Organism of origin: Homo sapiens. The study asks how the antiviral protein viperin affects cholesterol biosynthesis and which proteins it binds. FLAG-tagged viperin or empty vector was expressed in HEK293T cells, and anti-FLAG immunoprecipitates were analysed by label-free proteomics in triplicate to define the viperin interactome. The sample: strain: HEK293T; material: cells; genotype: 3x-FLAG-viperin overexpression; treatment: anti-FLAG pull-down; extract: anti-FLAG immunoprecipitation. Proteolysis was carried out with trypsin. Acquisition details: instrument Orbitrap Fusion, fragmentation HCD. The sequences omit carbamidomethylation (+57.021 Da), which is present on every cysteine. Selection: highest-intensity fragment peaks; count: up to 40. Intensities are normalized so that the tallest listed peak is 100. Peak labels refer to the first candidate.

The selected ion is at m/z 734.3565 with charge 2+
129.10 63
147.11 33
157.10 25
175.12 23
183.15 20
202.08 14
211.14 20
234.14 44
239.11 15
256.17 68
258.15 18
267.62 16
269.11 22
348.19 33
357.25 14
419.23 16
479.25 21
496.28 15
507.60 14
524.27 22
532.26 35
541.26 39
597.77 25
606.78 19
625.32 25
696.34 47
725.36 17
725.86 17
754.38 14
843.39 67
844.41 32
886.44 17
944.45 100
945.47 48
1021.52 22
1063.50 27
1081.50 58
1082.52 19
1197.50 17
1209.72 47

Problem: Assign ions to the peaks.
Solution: 147.11 = y1 +K, 234.14 = y2 +S, 348.19 = y3 +N, 419.23 = y4 +A, 696.34 = y7 +GGY, 843.39 = y8 +F, 944.45 = y9 +T, 1081.50 = y10 +H, 541.26 = y10^2, 606.78 = y11^2 +M, 157.10 = b2 +GV, 256.17 = b3 +V, 524.27 = b5 +MH, 625.32 = b6 +T, 886.44 = b9 +FGG, 1063.50 = y10-18, 532.26 = y10-18^2, 597.77 = y11-18^2, 754.38 = b7-18, 129.10 = a2, 725.36 = precursor-18^2, 202.08 = int(NS), 239.11 = int(HT), 269.11 = int(MH), 725.86 = precursor-18^2+i

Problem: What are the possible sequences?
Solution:
  GVVMHTFGGYANSK | secure, 99%

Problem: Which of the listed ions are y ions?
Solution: y1, y2, y3, y4, y7, y8, y9, y10 and y11.

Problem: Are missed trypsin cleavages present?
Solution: No missed sites.

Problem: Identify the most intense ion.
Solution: Peak m/z 944.45 -> y9: the last 9 residues (TFGGYANSK), charge 1+.